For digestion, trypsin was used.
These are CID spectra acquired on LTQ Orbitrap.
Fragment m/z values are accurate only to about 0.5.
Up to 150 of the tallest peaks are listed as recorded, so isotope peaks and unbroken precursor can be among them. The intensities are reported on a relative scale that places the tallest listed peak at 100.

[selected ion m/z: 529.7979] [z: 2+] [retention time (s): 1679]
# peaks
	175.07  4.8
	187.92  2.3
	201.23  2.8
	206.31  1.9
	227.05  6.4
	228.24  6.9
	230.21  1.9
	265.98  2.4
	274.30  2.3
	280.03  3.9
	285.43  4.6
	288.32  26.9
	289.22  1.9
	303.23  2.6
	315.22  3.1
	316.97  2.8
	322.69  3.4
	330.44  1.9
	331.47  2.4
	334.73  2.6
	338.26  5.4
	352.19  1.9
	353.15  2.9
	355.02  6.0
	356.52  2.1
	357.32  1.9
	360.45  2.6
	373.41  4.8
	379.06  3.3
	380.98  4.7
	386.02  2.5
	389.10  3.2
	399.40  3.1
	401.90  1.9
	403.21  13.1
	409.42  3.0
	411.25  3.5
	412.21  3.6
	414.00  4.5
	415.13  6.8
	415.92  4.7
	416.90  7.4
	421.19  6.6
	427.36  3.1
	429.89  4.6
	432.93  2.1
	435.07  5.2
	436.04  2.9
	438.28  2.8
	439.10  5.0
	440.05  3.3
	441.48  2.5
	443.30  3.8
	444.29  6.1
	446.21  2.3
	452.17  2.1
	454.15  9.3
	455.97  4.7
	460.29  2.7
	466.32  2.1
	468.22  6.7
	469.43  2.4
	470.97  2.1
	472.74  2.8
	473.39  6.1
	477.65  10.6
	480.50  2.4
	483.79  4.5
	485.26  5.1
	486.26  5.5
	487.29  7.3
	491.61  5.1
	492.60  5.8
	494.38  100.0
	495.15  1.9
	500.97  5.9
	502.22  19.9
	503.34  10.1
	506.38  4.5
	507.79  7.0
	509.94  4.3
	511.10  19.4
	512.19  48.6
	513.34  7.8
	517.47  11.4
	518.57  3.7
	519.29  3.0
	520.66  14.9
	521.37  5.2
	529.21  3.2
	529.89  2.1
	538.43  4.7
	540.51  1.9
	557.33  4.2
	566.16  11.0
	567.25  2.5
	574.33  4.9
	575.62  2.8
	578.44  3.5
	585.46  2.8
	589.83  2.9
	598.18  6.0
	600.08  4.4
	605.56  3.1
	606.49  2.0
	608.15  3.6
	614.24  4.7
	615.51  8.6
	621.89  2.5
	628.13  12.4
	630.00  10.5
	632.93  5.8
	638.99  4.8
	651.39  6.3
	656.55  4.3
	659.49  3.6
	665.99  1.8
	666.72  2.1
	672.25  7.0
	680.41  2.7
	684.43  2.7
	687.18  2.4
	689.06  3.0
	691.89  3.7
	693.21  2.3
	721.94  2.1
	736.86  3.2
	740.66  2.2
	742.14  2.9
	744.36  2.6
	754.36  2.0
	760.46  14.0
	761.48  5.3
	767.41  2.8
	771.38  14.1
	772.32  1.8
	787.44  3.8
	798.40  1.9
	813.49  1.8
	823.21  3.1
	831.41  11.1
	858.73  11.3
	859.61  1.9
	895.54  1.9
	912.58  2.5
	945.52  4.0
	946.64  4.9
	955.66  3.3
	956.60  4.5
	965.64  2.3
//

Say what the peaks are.
y1 +R 175.07 | y2 +L 288.32 | y3 +D 403.21 | y4 +V 502.22 | y5 +I 615.51 | y7 +NE 858.73 | y8 +S 945.52 | b2 +LS 201.23 | b3 +N 315.22 | b4 +E 444.29 | b5 +I 557.33 | b7 +VD 771.38 | parent-H2O^2 520.66 | b7+i 772.32 | y7+i 859.61

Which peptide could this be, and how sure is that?
LSNEIVDLR
Chance of being right: 0.99